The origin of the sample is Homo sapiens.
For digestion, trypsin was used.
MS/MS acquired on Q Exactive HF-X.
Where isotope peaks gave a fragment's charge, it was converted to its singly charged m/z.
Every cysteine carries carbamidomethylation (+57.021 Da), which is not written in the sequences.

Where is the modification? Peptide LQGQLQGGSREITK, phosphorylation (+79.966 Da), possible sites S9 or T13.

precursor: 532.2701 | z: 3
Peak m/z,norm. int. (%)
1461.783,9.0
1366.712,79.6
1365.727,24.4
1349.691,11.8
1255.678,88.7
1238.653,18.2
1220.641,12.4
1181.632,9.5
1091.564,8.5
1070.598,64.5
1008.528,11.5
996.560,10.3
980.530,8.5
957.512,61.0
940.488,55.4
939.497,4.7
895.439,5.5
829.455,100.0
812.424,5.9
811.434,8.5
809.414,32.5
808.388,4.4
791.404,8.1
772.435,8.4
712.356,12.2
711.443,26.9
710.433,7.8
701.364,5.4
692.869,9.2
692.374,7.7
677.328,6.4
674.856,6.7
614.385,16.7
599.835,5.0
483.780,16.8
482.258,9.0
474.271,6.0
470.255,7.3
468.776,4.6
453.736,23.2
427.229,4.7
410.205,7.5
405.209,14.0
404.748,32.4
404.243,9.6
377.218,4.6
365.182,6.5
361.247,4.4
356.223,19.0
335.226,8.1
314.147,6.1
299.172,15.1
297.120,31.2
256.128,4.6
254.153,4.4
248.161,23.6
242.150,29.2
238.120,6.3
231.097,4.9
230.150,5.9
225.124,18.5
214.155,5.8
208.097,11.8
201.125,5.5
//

Judged by y2 at 248.161 and y3 at 361.247, the fit is to S9 and not to T13. Site: S9. Peptide: LQGQLQGGS[Phospho]REITK.

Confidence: strong
Explained peaks: y8-H3PO4 at 829.455; y12-H3PO4 at 1255.678; y10-H3PO4 at 1070.598; y9-H3PO4 at 957.512; b2 at 242.150; y2 at 248.161; b2-NH3 at 225.124; b3 at 299.172; y7-H3PO4 at 772.435; y13-H3PO4^2+ at 692.374; b4-NH3 at 410.205; y12^2+ at 677.328; int(QGQ) at 314.147; y2-H2O at 230.150; a2 at 214.155; y11-H3PO4^2+ at 599.835; b4 at 427.229; y3 at 361.247